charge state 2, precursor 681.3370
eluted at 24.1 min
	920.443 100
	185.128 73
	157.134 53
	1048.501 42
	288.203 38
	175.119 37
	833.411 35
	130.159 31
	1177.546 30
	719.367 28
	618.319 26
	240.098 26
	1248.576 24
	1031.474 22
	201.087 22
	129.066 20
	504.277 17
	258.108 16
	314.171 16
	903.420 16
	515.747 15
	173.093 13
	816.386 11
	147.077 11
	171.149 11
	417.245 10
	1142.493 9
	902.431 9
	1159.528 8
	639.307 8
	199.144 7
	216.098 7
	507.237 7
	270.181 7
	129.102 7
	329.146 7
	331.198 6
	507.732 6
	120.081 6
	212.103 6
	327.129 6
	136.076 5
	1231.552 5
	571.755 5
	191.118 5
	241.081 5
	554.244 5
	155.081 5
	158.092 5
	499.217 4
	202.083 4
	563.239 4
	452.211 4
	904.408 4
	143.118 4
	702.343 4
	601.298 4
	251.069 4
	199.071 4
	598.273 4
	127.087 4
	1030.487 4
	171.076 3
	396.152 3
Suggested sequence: IAEQSNTNSELR, probability 0.99
Formula: C54H92N18O23; Monoisotopic mass: 1360.6583 Da; Precursor error: +0.9 ppm; Cleavages seen: 11 of 11; Protein match: Uncharacterized protein (PTSG_01927, F2TZC9); Position in protein: 1216-1227; Observed mass: 1360.659 Da
Labelled peaks:
	920.443 100 "y8"
	185.128 73 "b2"
	157.134 53 "a2"
	1048.501 42 "y9"
	288.203 38 "y2"
	175.119 37 "y1"
	833.411 35 "y7"
	130.159 31 "unassigned"
	1177.546 30 "y10"
	719.367 28 "y6"
	618.319 26 "y5"
	240.098 26 "int. EQ-H2O"
	1248.576 24 "y11"
	1031.474 22 "y9-NH3"
	201.087 22 "int. AE"
	129.066 20 "unassigned"
	504.277 17 "y4"
	258.108 16 "int. EQ"
	314.171 16 "b3"
	903.420 16 "y8-NH3"
	515.747 15 "y9-H2O++"
	173.093 13 "int. AE-CO"
	816.386 11 "y7-NH3"
	147.077 11 "unassigned"
	171.149 11 "unassigned"
	417.245 10 "y3"
	1142.493 9 "unassigned"
	902.431 9 "y8-H2O"
	1159.528 8 "y10-H2O"
	639.307 8 "unassigned"
	199.144 7 "unassigned"
	216.098 7 "int. QS"
	507.237 7 "unassigned"
	270.181 7 "unassigned"
	129.102 7 "unassigned"
	329.146 7 "int. AEQ"
	331.198 6 "unassigned"
	507.732 6 "unassigned"
	120.081 6 "unassigned"
	212.103 6 "unassigned"
	327.129 6 "unassigned"
	136.076 5 "unassigned"
	1231.552 5 "y11-NH3"
	571.755 5 "unassigned"
	191.118 5 "unassigned"
	241.081 5 "unassigned"
	554.244 5 "unassigned"
	155.081 5 "unassigned"
	158.092 5 "y1-NH3"
	499.217 4 "unassigned"
	202.083 4 "int. SN"
	563.239 4 "unassigned"
	452.211 4 "y8-NH3++"
	904.408 4 "unassigned"
	143.118 4 "unassigned"
	702.343 4 "y6-NH3"
	601.298 4 "y5-NH3"
	251.069 4 "unassigned"
	199.071 4 "unassigned"
	598.273 4 "unassigned"
	127.087 4 "unassigned"
	1030.487 4 "y9-H2O"
	171.076 3 "unassigned"
	396.152 3 "unassigned"

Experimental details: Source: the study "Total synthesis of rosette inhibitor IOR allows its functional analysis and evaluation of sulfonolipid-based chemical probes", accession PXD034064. The digest was prepared with trypsin.